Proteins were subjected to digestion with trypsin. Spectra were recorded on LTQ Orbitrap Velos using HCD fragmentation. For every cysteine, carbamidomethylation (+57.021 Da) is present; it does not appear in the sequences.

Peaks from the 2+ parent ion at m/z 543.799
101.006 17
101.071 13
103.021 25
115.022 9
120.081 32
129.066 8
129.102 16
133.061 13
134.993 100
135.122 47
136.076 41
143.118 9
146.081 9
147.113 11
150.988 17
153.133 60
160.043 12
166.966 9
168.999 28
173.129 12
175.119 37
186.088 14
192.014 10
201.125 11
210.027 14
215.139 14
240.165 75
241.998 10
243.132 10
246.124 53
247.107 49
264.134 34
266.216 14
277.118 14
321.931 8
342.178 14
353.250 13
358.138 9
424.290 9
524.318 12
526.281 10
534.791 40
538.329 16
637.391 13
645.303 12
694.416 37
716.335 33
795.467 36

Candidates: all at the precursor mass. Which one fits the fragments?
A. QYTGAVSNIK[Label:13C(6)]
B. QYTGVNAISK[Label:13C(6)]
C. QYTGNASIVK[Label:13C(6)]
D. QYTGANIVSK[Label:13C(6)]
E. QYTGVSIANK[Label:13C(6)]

Option B, QYTGVNAISK[Label:13C(6)]. How many b and y ions match? 5 for A, 8 for B, 4 for C, 5 for D and 5 for E.

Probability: 99%
Marked peaks: 101.071 (a1+), 135.122 (y1-H2O+), 136.076 (Imm-Y), 153.133 (y1+), 240.165 (y2+), 264.134 (a2+), 342.178 (int GVNA), 353.250 (y3+), 424.290 (y4+), 534.791 (prec-H2O++), 538.329 (y5+), 637.391 (y6+), 645.303 (b6-H2O+), 694.416 (y7+), 716.335 (b7-H2O+), 795.467 (y8+)